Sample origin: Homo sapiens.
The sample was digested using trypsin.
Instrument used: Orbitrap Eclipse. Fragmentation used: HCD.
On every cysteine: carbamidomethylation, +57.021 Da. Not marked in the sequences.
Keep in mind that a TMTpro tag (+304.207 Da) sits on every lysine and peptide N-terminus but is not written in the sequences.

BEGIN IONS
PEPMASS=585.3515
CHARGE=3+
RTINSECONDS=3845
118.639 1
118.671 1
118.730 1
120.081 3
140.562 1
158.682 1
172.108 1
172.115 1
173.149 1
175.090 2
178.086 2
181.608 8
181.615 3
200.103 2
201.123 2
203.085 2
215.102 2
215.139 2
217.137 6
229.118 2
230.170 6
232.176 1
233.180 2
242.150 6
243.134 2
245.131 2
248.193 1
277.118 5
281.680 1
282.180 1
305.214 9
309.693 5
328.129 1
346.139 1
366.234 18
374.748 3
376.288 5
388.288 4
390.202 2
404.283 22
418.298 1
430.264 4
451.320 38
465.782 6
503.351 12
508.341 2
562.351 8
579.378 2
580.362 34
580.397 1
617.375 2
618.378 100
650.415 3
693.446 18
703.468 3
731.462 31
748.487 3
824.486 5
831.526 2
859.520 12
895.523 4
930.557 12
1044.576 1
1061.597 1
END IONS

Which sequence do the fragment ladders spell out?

Precursor at m/z 585.3515 and 3+, hence neutral mass 1753.033 Da.

Reading from the C-terminal end, the y series starts at water plus a proton (19.018):
y1 451.320: +432.302 = K(+304.21)
y2 580.362: +129.042 = E
y3 693.446: +113.084 = L/I
y4 824.486: +131.040 = M
y5 895.523: +71.037 = A
Gap from the last y ion to MH+: 858.52 = a gap that this step does not resolve

b series, reading in from the N-terminus, initial value a proton (1.007):
b1 404.283: +403.276 = V with the terminal +304.21
b2 503.351: +99.068 = V
b3 618.378: +115.027 = D
b4 731.462: +113.084 = L/I
b5 859.520: +128.058 = Q
b6 930.557: +71.037 = A
b7 1061.597: +131.040 = M
Whole peptide (MH+, less water) minus the last b ion: 674.43 = a gap that this step does not resolve

With a calculated mass of 1753.030 Da, VVDLQAMLEK is the matched peptide. Note that the steps do not separate L from I.

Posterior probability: 99%
Annotated peaks: 172.108 -> int. QA-CO | 175.090 -> int. AM-CO | 200.103 -> int. QA | 201.123 -> int. DL-CO | 203.085 -> int. AM | 215.102 -> int. VD | 215.139 -> int. LE-CO | 217.137 -> int. ML-CO | 229.118 -> int. DL | 242.150 -> int. LQ | 243.134 -> int. LE | 245.131 -> int. ML | 281.680 -> y2-H2O++ | 305.214 -> whole tag | 376.288 -> a1 | 404.283 -> b1 | 451.320 -> y1 | 503.351 -> b2 | 562.351 -> y2-H2O | 580.362 -> y2 | 618.378 -> b3 | 693.446 -> y3 | 703.468 -> a4 | 731.462 -> b4 | 824.486 -> y4 | 831.526 -> a5 | 859.520 -> b5 | 895.523 -> y5 | 930.557 -> b6 | 1044.576 -> b7-NH3 | 1061.597 -> b7